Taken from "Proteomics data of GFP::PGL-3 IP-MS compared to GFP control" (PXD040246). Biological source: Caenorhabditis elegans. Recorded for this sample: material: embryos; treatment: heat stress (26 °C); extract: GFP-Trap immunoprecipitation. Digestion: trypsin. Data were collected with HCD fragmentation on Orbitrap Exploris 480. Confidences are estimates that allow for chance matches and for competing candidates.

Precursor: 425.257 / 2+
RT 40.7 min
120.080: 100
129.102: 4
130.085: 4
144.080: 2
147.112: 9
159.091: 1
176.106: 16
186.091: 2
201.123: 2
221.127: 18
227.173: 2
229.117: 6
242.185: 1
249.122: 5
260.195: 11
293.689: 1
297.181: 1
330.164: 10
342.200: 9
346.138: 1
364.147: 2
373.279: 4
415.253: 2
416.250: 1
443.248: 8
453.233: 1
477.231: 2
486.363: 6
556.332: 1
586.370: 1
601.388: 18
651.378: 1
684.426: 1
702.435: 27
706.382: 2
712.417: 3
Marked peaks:
120.080  imm F
129.102  y1-H2O+
130.085  y1-NH3+
147.112  y1+
201.123  internal-DL-CO
221.127  a2+
227.173  internal-LL
229.117  internal-DL
242.185  y2-H2O+
249.122  b2+
260.195  y2+
330.164  internal-TDL
342.200  internal-DLL
346.138  b3-H2O+
364.147  b3+
373.279  y3+
416.250  parent-H2O++
443.248  internal-TDLL
477.231  b4+
486.363  y4+
601.388  y5+
684.426  y6-H2O+
702.435  y6+
Candidate: FTDLLIK (99%)
Modified residues: none
Calculated monoisotopic mass: 848.5008 Da
Share of listed intensity explained: 88%
Backbone bonds with an ion: 6 of 6
Protein's organism: Caenorhabditis elegans
Order not shown by the fragments: none